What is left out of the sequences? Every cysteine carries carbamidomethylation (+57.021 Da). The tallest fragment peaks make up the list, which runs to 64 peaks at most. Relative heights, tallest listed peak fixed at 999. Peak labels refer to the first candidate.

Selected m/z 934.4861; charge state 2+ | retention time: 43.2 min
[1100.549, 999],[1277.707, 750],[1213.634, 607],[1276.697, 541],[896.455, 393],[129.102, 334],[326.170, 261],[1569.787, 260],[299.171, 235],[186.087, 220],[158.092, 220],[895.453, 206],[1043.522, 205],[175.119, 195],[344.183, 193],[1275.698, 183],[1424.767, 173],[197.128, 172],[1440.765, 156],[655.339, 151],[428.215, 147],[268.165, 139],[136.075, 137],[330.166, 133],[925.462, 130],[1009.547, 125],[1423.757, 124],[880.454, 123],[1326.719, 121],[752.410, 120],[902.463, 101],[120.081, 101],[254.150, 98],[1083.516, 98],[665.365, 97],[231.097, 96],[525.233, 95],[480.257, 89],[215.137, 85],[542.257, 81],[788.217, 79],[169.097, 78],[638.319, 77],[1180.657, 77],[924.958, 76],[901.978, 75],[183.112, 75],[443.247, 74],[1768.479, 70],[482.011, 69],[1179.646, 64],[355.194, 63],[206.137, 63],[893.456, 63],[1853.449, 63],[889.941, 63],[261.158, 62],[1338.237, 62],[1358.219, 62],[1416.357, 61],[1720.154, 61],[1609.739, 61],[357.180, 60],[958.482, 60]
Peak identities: 1100.549 = y10, 1213.634 = y11, 1569.787 = y14, 299.171 = b3, 186.087 = b2, 158.092 = a2, 1043.522 = y9, 175.119 = y1, 1440.765 = y13, 655.339 = b6, 428.215 = b4, 136.075 = immonium Y, 880.454 = y8, 1326.719 = y12, 752.410 = y7, 120.081 = immonium F, 1083.516 = y10-NH3, 665.365 = y6, 525.233 = b5-NH3, 480.257 = y4, 542.257 = b5, 638.319 = b6-NH3, 357.180 = internal-IEN
Putative peptide: NAIENLLGYQSGKTGFR
Confidence: 99%
Modifications: none; Formula: C82H130N24O26; Bond coverage: 12 of 16; Observed mass: 1866.958 Da

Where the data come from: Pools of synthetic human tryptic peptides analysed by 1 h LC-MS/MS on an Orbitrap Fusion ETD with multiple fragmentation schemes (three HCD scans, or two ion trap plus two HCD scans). Conditions of this sample: run type: standard. Peptides were fragmented with HCD. Source: synthetic peptides.